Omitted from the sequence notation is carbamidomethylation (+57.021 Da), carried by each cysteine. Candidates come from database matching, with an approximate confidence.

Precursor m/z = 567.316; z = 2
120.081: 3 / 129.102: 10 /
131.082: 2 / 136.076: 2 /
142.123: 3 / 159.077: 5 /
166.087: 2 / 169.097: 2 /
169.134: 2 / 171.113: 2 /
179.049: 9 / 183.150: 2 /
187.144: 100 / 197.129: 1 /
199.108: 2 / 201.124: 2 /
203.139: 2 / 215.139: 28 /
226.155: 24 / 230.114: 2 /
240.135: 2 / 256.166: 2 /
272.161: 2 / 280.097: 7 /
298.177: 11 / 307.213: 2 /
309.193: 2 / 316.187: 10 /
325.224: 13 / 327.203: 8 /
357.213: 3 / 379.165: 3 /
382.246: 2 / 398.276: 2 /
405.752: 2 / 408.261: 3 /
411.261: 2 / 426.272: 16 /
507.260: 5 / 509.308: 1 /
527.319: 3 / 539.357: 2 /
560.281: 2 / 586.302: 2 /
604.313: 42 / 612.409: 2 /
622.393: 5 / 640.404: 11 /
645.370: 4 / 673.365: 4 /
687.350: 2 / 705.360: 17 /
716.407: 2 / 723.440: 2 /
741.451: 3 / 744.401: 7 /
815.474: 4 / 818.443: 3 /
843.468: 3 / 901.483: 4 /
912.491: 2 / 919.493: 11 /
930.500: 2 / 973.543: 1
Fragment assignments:
179.05 y1
280.10 y2
379.17 y3
507.26 y4
604.31 y5
705.36 y6
818.44 y7
919.49 y8
215.14 b2
316.19 b3
586.30 y5-H2O
687.35 y6-H2O
901.48 y8-H2O
197.13 b2-H2O
298.18 b3-H2O
411.26 b4-H2O
187.14 a2
171.11 internal-TP-CO
199.11 internal-TP
201.12 internal-VT
226.16 internal-PK
309.19 internal-TPK-H2O
325.22 internal-PKV
327.20 internal-TPK
426.27 internal-TPKV
Sequence: TITLTPKVTC (99%)
Mods: only the fixed ones
Explained intensity: 74%
Bonds covered: 8 of 9
Observed mass: 1132.617 Da
Order taken from the database: T1-I2

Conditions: Sample source (organism): Caenorhabditis elegans. Conditions of this sample: strain: syp-4::ha(ie29); gfp::cosa-1(meIs8); genotype: HA-tagged SYP-4, GFP-tagged COSA-1; material: meiotic nuclei from germline; time: young adult (48 hours after L1); medium: peptone-enriched nematode growth medium with E. coli OP50; treatment: bait: anti-HA antibody (SYP-4::HA); extract: anti-HA immunoprecipitation, in-gel digestion. The protease here was chymotrypsin.